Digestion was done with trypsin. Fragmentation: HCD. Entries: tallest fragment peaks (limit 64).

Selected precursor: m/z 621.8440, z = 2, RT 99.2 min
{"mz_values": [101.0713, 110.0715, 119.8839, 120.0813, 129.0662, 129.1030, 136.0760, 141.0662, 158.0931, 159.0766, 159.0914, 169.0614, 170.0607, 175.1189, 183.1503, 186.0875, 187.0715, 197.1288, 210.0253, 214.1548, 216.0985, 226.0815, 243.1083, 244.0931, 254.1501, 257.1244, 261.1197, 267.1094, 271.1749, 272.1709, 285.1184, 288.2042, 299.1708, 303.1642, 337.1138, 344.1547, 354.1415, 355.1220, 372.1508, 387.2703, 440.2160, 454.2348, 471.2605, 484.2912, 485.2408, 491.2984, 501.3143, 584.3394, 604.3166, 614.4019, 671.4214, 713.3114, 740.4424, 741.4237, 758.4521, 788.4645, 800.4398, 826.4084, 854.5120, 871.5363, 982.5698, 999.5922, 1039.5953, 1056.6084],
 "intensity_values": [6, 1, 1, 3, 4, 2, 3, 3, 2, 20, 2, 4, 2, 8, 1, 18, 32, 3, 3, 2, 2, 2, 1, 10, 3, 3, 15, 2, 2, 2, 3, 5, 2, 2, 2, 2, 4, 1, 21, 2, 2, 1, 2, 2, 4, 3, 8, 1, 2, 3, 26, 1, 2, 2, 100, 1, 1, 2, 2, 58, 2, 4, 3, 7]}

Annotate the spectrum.
- 175.1189: y1 +R
- 288.2042: y2 +L
- 387.2703: y3 +V
- 501.3143: y4 +N
- 614.4019: y5 +L
- 671.4214: y6 +G
- 758.4521: y7 +S
- 871.5363: y8 +I
- 999.5922: y9 +Q
- 1056.6084: y10 +G
- 187.0715: b2 +DA
- 244.0931: b3 +G
- 372.1508: b4 +Q
- 485.2408: b5 +I
- 158.0931: y1-17
- 271.1749: y2-17
- 484.2912: y4-17
- 740.4424: y7-18
- 741.4237: y7-17
- 854.5120: y8-17
- 982.5698: y9-17
- 491.2984: y9-18^2+
- 1039.5953: y10-17
- 169.0614: b2-18
- 226.0815: b3-18
- 354.1415: b4-18
- 355.1220: b4-17
- 159.0766: a2
- 216.0985: a3
- 344.1547: a4
- 129.0662: int. AG
- 186.0875: int. GQ
- 257.1244: int. AGQ
- 299.1708: int. GQI
- 101.0713: imm Q

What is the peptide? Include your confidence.
DAGQISGLNVLR (very strong)

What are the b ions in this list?
b2, b3, b4 and b5.

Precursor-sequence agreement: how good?
The error is +0.5 ppm, given a calculated m/z of 621.8437.

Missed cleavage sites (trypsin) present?
Zero missed sites.